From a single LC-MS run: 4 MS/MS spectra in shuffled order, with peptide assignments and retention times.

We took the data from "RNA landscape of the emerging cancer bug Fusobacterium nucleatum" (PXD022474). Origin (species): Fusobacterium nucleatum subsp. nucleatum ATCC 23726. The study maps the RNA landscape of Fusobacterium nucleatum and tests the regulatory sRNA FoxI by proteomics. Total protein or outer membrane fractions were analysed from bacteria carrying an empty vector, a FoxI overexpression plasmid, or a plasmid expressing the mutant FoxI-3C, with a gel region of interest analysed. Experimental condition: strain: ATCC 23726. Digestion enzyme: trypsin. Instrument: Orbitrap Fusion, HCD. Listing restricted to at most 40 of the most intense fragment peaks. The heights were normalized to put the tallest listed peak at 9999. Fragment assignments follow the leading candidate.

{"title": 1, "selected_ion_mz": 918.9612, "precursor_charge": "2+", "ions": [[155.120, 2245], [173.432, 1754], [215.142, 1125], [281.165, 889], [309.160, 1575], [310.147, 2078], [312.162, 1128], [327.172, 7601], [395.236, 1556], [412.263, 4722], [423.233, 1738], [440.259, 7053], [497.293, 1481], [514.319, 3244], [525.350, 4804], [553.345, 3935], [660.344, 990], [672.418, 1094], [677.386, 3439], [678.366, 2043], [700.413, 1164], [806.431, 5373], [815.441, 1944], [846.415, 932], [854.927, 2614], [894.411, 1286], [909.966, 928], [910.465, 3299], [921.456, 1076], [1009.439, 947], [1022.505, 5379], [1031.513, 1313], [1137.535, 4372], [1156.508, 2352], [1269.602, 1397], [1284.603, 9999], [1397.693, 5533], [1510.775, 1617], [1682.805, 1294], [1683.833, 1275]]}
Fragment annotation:
m/z 1284.603: y10
m/z 327.172: b3
m/z 440.259: b4
m/z 1397.693: y11
m/z 1022.505: y8
m/z 806.431: y6
m/z 525.350: a5
m/z 412.263: a4
m/z 1137.535: y9
m/z 553.345: b5
m/z 677.386: y5
m/z 910.465: p-NH3^2+
m/z 514.319: y4
m/z 155.120: b1
m/z 310.147: b3-NH3
m/z 815.441: b7
m/z 423.233: b4-NH3
m/z 1510.775: y12
m/z 309.160: b3-H2O
m/z 497.293: y4-NH3
m/z 1031.513: b9
m/z 1682.805: y14
m/z 700.413: b6
m/z 672.418: a6
m/z 921.456: y7
m/z 660.344: y5-NH3
m/z 909.966: p-H2O^2+
Leading candidate: (+26.02)-KGDIIFDTDEYPNRK [90%]
Elution time: 25.3 minutes

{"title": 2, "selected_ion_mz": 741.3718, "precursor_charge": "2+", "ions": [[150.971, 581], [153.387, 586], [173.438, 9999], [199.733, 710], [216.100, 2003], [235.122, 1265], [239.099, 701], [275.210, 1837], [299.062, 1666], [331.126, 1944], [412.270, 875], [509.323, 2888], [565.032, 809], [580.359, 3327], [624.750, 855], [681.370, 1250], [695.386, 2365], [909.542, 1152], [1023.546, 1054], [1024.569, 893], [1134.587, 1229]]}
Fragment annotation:
m/z 580.359: y5
m/z 509.323: y4
m/z 695.386: y6
m/z 216.100: b2
m/z 331.126: b3
m/z 275.210: y2
m/z 235.122: int PH
m/z 1134.587: y10-NH3
m/z 412.270: y3
Leading candidate: TNDQNTLDAPHKK [99%]
Elution time: 15.1 minutes

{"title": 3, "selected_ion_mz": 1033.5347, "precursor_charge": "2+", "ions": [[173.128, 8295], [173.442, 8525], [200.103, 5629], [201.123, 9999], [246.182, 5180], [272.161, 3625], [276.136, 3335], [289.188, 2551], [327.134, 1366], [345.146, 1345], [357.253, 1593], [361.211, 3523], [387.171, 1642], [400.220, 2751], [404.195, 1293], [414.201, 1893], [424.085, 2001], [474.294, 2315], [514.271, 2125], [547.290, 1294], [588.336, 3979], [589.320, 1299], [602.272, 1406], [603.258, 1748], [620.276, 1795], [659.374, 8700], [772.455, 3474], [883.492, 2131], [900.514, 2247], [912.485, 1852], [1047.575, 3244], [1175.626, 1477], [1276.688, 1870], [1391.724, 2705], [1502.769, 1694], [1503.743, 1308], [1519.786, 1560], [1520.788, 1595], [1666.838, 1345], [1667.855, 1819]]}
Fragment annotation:
m/z 201.123: b2
m/z 659.374: y6
m/z 173.128: a2
m/z 200.103: int AQ
m/z 246.182: y2
m/z 588.336: y5
m/z 272.161: b3
m/z 361.211: y3
m/z 772.455: y7
m/z 276.136: int QF
m/z 1047.575: y9
m/z 400.220: b4
m/z 1391.724: y12
m/z 474.294: y4
m/z 900.514: y8
m/z 883.492: y8-NH3
m/z 414.201: int ANLD
m/z 1276.688: y11
m/z 1667.855: y14 iso1
m/z 1502.769: y13-NH3
m/z 1520.788: y13 iso1
m/z 1519.786: y13
m/z 1175.626: y10
m/z 1666.838: y14
m/z 547.290: b5
m/z 404.195: int QFQ
Leading candidate: SLAQFQN(+0.98)TQFQIANLDVK [99%]
Elution time: 33.2 minutes

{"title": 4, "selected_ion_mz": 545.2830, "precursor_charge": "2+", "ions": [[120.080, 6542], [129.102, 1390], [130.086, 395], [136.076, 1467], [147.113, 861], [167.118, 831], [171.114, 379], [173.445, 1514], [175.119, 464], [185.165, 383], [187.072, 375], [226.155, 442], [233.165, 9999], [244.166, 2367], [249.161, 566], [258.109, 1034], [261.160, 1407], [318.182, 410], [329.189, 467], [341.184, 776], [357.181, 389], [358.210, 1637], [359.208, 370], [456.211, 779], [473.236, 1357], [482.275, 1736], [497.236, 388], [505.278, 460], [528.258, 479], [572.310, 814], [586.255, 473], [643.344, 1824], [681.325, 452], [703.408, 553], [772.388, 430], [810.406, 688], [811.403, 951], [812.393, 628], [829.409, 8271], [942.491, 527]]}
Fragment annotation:
m/z 233.165: a2
m/z 829.409: y8
m/z 120.080: F immonium
m/z 244.166: y2
m/z 643.344: y6
m/z 358.210: y3
m/z 261.160: b2
m/z 129.102: y1-H2O
m/z 473.236: y4
m/z 258.109: int GEA
m/z 811.403: y8-H2O
m/z 147.113: y1
m/z 572.310: y5
m/z 456.211: y4-NH3
m/z 341.184: y3-NH3
m/z 942.491: y9
m/z 226.155: y2-H2O
m/z 772.388: y7
m/z 318.182: b3
m/z 130.086: y1-NH3
m/z 357.181: int GEAV
m/z 171.114: int IG
m/z 187.072: int GE
Leading candidate: FIGEAVN(+0.98)NPK [98%]
Elution time: 23.3 minutes